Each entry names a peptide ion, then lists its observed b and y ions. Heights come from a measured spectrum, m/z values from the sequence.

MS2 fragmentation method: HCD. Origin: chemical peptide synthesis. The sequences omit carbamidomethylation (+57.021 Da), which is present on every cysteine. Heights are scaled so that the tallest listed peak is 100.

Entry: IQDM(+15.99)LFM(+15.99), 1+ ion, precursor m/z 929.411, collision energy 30
166.053 33 y1
242.150 35 b2
313.122 83 y2
357.177 77 b3
426.206 25 y3
504.212 100 b4
573.241 9 y4
617.296 27 b5
688.268 8 y5
764.365 13 b6

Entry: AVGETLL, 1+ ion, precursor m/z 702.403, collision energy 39
132.102 8 y1
171.113 100 b2
228.134 82 b3
245.186 47 y2
346.234 12 y3
357.177 55 b4
458.225 38 b5
571.309 17 b6

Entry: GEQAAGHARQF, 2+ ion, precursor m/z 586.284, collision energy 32
187.071 25 b2
315.130 47 b3
386.167 20 b4
393.704 8 y7++
429.222 15 y8++
450.246 9 y3
493.252 20 y9++
503.744 14 b10++
521.283 27 y4
658.342 26 y5
715.363 100 y6
786.401 84 y7
857.438 67 y8
878.423 10 b9
985.496 22 y9

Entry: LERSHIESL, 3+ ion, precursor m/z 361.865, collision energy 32
110.071 4 Imm-H
132.102 10 y1
219.134 2 y2
243.134 2 b2
312.167 26 b5++
368.709 7 b6++
399.235 3 b3
433.230 9 b7++
476.746 2 b8++
486.267 4 b4
623.326 100 b5
736.410 3 b6

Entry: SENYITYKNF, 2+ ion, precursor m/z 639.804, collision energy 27
166.086 24 y1
217.082 69 b2
280.129 22 y2
331.125 77 b3
393.213 18 y6++
408.224 49 y3
494.188 60 b4
531.766 2 y8++
571.287 35 y4
607.272 13 b5
672.335 100 y5
708.320 8 b6
785.419 73 y6
871.383 4 b7
948.483 25 y7
999.478 2 b8
1062.526 35 y8
1113.521 10 b9

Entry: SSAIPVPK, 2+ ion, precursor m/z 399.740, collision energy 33
147.113 14 y1
175.071 10 b2
220.647 3 y4++
244.166 100 y2
246.108 8 b3
343.234 4 y3
440.287 30 y4
553.371 6 y5
624.408 8 y6
711.440 3 y7

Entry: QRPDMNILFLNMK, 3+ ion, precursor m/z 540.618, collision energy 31
147.113 9 y1
249.127 1 b4++
278.153 9 y2
285.167 5 b2
314.647 2 b5++
371.669 19 b6++
383.220 2 y6++
392.196 21 y3
428.211 9 b7++
497.247 16 b4
505.280 29 y4
628.287 19 b5
652.349 89 y5
742.330 100 b6
765.433 63 y6
855.414 33 b7
878.517 8 y7
968.498 5 b8

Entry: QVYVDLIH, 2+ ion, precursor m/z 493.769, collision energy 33
156.077 100 y1
228.134 8 b2
269.161 23 y2
298.674 1 y5++
380.205 3 y6++
382.245 9 y3
391.198 1 b3
497.272 36 y4
596.340 24 y5
759.404 22 y6
858.472 1 y7

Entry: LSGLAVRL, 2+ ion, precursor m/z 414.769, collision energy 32
132.102 4 y1
201.123 12 b2
258.145 7 b3
288.203 4 y2
387.271 9 y3
458.309 37 y4
571.393 10 y5
628.414 82 y6
697.436 7 b7
715.446 100 y7

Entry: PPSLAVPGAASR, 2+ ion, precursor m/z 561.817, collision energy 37
175.119 5 y1
195.113 5 b2
279.653 3 y6++
282.145 9 b3
395.229 7 b4
461.247 4 y5
466.266 13 b5
513.291 6 y11++
558.299 100 y6
565.334 8 b6
657.368 22 y7
728.405 31 y8
841.489 13 y9
928.521 33 y10
1025.574 31 y11

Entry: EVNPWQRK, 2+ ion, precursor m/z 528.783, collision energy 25
229.118 24 b2
303.214 5 y2
343.161 19 b3
357.706 33 y5++
414.727 90 y6++
431.272 10 y3
464.262 24 y7++
617.352 10 y4
714.405 100 y5
828.448 38 y6

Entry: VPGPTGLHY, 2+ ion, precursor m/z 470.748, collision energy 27
182.081 6 y1
197.128 5 b2
254.150 1 b3
319.140 5 y2
344.177 7 y6++
372.687 2 y7++
380.211 5 b8++
421.214 100 y8++
489.246 2 y4
590.293 2 y5
622.356 4 b7
687.346 8 y6
744.367 25 y7
759.415 3 b8
841.420 11 y8